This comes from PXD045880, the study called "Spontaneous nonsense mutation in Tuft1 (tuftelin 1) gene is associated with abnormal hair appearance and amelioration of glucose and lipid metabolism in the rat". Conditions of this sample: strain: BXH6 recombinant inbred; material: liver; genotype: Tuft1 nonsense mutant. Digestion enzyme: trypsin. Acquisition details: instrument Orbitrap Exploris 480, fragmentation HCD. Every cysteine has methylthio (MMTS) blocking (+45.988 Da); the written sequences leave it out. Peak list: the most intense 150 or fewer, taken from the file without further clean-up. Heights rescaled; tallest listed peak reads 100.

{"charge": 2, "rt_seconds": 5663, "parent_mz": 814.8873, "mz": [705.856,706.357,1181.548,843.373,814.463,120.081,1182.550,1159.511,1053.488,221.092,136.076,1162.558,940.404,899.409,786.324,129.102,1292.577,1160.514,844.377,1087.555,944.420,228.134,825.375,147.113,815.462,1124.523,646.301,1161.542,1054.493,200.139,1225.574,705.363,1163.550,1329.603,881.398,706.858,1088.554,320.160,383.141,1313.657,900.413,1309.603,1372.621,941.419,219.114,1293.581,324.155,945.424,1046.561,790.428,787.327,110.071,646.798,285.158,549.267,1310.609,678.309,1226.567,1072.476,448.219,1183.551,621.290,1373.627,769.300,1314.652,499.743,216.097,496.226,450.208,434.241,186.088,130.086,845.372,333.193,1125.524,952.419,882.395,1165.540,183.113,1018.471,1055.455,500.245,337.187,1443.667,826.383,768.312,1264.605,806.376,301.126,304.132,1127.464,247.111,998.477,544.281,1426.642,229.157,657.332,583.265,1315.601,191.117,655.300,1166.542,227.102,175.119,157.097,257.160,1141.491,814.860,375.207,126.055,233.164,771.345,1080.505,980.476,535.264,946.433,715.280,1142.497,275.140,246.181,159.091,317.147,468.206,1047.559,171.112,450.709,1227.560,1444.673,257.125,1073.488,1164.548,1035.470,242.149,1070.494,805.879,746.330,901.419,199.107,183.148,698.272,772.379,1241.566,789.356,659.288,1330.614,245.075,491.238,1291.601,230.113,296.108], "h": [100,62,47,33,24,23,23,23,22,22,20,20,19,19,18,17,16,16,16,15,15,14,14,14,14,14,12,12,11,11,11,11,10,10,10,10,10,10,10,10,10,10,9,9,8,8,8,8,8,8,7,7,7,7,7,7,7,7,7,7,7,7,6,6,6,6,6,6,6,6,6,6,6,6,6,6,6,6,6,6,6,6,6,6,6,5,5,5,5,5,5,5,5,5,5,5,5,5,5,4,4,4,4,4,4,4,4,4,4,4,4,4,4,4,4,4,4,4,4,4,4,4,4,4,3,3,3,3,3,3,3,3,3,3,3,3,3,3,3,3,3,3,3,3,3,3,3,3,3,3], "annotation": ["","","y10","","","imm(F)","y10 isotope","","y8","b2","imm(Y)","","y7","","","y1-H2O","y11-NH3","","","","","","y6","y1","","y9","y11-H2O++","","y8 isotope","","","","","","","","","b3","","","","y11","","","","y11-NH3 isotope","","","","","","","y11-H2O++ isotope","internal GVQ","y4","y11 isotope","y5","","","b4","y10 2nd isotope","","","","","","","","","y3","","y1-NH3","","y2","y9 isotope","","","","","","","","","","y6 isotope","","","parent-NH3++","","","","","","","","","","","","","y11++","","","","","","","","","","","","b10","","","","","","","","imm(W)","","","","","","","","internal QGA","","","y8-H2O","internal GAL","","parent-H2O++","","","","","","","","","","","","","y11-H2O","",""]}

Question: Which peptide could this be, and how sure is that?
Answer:
1) YGVQGALDFEDTWK (prob. 99%)